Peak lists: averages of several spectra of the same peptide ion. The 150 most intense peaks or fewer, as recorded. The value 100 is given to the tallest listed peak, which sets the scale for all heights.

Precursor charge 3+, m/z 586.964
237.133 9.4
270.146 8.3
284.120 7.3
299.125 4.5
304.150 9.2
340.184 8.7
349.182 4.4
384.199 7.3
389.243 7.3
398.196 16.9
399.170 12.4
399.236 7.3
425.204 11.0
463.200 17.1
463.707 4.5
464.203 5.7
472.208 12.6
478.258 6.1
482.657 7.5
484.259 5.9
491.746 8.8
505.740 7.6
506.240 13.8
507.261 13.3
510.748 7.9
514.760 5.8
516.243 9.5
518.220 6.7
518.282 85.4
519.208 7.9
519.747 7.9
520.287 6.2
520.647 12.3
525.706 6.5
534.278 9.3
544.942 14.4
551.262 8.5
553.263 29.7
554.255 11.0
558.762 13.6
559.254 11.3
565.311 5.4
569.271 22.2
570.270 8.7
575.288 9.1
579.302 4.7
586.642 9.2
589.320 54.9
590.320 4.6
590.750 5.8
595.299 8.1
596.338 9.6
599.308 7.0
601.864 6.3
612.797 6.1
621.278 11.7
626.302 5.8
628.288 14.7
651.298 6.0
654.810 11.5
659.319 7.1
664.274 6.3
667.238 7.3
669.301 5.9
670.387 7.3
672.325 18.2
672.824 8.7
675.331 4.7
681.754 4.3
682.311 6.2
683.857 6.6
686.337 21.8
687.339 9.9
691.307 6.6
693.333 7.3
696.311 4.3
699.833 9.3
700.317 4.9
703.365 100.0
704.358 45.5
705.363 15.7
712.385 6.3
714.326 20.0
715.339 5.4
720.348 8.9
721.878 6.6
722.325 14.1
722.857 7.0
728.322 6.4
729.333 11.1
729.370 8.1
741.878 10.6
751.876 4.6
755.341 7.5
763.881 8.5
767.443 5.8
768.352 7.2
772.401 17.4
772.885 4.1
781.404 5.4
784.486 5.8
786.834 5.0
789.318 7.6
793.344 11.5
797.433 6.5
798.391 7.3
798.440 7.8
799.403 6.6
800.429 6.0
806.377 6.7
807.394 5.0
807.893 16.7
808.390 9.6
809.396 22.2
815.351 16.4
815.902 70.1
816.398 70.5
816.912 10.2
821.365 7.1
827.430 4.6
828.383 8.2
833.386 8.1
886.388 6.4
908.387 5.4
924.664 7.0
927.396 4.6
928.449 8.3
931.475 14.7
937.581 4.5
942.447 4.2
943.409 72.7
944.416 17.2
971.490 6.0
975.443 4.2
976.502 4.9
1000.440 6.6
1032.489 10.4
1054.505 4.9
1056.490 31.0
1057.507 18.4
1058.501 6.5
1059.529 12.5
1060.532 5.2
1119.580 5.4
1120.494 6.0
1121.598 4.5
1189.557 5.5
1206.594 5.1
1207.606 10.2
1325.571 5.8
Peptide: GASTVHFQDINAETIR (very high)
Formula: C75H119N23O26
Monoisotopic mass: 1757.8697 Da
Matched intensity: 50%
Order not shown by the fragments: G1-A2, S3-V5, T14-R16
Ions assigned:
237.13,internal VH
299.13,b4-H2O
384.20,internal VHF
389.24,y3
398.20,b5-H2O
425.20,internal STVH
463.20,b9-H2O++
463.71,b9-H2O++ isotope
472.21,b9++
518.28,y4
519.75,b10-H2O++
553.26,b6
589.32,y5
590.32,y5 isotope
621.28,b12++
672.33,y11++
672.82,y11++ isotope
682.31,b7-H2O
686.34,y6-NH3
687.34,y6-NH3 isotope
700.32,b7
703.37,y6
704.36,y6 isotope
705.36,y6 2nd isotope
763.88,y13-NH3++
798.44,y7-H2O
807.39,y14-NH3++
815.90,y14++
816.40,y14++ isotope
816.91,y14++ 2nd isotope
828.38,b8
931.48,y8
943.41,b9
944.42,b9 isotope
1056.49,b10
1057.51,b10 isotope
1058.50,b10 2nd isotope
1059.53,y9
1060.53,y9 isotope
1189.56,y10-NH3
1206.59,y10

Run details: The analysed material came from Zea mays. Peptides were fragmented with CID.